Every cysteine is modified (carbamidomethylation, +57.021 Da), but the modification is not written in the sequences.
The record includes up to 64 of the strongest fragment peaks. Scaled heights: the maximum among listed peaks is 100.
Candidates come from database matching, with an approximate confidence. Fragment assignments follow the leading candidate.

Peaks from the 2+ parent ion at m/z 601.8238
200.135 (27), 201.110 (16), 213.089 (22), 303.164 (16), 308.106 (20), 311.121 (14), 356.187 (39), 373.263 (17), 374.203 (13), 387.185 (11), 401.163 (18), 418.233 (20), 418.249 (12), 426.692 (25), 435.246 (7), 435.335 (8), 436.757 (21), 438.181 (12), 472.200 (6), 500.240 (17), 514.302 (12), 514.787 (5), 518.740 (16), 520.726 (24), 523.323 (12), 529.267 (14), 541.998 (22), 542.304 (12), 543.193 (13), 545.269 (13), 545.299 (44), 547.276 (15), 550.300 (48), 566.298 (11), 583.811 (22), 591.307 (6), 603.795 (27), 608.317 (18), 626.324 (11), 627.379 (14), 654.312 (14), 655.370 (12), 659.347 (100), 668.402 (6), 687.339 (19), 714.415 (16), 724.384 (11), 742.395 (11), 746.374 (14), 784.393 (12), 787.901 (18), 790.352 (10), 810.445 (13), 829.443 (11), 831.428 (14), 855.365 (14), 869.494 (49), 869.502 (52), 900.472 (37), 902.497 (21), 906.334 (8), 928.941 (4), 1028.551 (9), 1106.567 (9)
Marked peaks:
- 514.302: y4
- 627.379: y5
- 714.415: y6
- 829.443: y7
- 900.472: y8
- 514.787: y9^2
- 303.164: b3
- 374.203: b4
- 356.187: b4-H2O
- 472.200: b5-NH3
Sequence: SSKADSIPELR
How sure: very likely, 90%
Mods: none
Elemental formula: C50H87N15O19
Calculated monoisotopic mass: 1201.6303 Da
Precursor mass error: +2.3 ppm
Share of listed intensity explained: 14%
Backbone bonds with an ion: 6 of 10
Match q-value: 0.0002
Source protein: DUF1176 domain-containing protein (BruAb1_1498, Q57C08)
Taxon: Brucella abortus
Observed mass: 1201.633 Da
Residues whose order the peaks leave open: P8-R11

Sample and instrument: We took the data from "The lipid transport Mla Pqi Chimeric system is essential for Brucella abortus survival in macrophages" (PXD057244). The specimen is from Brucella abortus. Sample conditions: material: cell lysate; extract: Strep-tag affinity pull-down of MpcA (MagStrep XT beads). Proteolysis: trypsin. Mass spectrometer: timsTOF Pro.